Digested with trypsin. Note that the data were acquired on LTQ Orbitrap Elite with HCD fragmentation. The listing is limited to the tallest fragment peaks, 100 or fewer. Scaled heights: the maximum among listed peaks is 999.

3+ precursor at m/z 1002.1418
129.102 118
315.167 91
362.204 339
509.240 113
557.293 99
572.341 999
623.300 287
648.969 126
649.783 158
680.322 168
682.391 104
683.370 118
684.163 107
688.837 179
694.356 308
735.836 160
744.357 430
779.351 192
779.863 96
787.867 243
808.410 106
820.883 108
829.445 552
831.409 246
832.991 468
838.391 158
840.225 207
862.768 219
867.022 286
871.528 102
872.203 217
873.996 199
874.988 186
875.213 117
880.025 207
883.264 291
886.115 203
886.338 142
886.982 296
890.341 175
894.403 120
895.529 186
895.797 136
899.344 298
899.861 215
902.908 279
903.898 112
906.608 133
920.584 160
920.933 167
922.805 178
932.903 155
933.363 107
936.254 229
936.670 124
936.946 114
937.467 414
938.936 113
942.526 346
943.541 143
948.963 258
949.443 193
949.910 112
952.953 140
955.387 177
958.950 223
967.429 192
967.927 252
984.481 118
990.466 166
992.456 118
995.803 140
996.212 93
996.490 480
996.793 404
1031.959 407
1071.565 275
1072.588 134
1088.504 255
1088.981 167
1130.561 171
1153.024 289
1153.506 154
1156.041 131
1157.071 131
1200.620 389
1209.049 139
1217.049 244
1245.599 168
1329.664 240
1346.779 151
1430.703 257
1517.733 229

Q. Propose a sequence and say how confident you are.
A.
* KADELHHGEIDNQSTEEEIEQPLSQK - 99%

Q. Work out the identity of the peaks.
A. {"y5": 572.341, "y7": 829.445, "b13++": 744.357, "b18++": 1031.959, "y10": 1200.620, "y8": 942.526, "y3": 362.204, "b6": 694.356, "b20++": 1153.024, "b11++": 623.300, "b16++": 902.908, "y9": 1071.565, "y12": 1430.703, "b19++": 1088.504, "b17++ 13C": 967.927, "b7": 831.409, "b21++": 1217.049, "b14++": 787.867, "y11": 1329.664, "y13": 1517.733, "b17++": 967.429, "b14-NH3++": 779.351, "b10": 1130.561, "b11": 1245.599, "b12++": 680.322, "b13-NH3++": 735.836, "b15++": 838.391, "y20++": 1156.041, "b16-NH3++": 894.403, "y6-NH3": 683.370, "y1-H2O": 129.102, "b9++": 509.240, "y6-H2O": 682.391, "b5": 557.293, "b3": 315.167}